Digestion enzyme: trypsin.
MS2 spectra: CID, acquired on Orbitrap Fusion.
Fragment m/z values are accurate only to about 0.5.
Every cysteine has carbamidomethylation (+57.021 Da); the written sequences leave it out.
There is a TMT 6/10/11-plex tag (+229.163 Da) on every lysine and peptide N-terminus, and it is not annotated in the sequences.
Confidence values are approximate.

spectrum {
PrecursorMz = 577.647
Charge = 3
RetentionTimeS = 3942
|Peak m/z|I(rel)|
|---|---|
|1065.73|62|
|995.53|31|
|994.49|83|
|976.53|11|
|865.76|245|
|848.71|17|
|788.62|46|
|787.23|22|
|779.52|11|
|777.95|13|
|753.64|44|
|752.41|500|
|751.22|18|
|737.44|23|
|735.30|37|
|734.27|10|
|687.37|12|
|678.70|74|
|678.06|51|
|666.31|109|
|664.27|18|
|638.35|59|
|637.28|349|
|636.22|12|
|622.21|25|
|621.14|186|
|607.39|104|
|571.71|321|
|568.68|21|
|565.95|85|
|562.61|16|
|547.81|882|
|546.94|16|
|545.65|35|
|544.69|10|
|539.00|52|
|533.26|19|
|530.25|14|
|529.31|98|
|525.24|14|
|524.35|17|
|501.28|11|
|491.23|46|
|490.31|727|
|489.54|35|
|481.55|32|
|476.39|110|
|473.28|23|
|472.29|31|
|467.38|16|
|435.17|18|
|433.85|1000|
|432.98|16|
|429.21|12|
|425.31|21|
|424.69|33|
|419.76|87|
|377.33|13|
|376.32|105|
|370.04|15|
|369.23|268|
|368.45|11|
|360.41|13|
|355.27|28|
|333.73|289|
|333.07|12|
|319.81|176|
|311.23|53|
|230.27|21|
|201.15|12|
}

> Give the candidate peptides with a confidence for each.
GANGHAEIDFNK (confidence 0.99)

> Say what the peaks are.
b7(2+) at 433.85; b9(2+) at 547.81; y2 at 490.31; y4 at 752.41; y3 at 637.28; prec-H2O(3+) at 571.71; b5(2+) at 333.73; b6(2+) at 369.23; b10(2+) or y9-H2O(2+) at 621.14; y11-H2O(3+) at 476.39; b5 at 666.31; y1 at 376.32; b4 at 529.31; y6 at 994.49; y2 M+1 at 491.23; y4-NH3 at 735.30; b7-H2O(2+) at 424.69; y6 M+1 at 995.53; b6 at 737.44; b4 M+1 at 530.25; y1 M+1 at 377.33